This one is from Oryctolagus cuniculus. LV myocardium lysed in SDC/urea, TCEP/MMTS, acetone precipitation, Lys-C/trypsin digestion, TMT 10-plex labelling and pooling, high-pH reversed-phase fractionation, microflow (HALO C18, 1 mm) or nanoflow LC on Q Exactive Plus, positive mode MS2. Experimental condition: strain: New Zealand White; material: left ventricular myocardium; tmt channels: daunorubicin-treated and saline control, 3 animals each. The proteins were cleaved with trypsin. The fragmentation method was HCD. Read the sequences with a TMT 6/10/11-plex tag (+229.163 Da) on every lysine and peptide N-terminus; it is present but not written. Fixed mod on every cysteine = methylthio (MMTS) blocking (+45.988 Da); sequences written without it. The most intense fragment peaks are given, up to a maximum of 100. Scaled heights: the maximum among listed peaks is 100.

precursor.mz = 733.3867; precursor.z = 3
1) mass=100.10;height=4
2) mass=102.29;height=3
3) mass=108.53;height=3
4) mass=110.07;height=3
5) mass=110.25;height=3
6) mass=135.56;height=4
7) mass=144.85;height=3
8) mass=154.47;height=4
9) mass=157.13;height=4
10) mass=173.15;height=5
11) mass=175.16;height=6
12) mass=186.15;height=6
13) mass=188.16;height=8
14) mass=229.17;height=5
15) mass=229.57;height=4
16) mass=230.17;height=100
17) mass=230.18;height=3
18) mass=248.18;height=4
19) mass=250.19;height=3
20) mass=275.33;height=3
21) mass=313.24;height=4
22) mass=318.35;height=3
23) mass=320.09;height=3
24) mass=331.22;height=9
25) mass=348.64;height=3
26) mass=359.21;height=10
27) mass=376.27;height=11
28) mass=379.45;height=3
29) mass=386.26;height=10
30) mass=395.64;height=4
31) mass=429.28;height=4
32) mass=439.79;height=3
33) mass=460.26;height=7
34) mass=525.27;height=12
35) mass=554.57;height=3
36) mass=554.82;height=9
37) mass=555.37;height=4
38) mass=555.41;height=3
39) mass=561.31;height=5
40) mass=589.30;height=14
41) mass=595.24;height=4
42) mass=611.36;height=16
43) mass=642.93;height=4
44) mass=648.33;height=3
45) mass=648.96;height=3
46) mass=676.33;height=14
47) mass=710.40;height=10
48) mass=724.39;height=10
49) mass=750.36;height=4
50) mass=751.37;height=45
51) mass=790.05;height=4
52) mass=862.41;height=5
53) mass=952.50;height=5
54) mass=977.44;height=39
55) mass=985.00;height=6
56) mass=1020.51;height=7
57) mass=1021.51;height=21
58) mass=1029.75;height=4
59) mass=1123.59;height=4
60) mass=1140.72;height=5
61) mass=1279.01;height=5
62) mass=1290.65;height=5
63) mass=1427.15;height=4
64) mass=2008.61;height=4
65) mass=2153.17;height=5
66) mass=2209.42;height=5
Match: ETESWDIKPECK (confidence 99%)
Chemical formula: C88[13C]12H159N18[15N]3O29S2
Error: +0.7 ppm
Backbone bonds with an ion: 10 of 11
Protein: Aspartyl aminopeptidase (DNPEP, G1T3E6)
Measured neutral mass: 2197.138 Da
Residues the ladder does not order: P9-E10
Labelled peaks: 376.27 (y1); 525.27 (y2); 751.37 (y4); 554.82 (y5^2); 611.36 (y6^2); 359.21 (b1); 460.26 (b2); 589.30 (b3); 676.33 (b4); 862.41 (b5); 977.44 (b6); 724.39 (b8^2); 331.22 (a1); 561.31 (a3); 648.33 (a4); 230.17 (intact tag)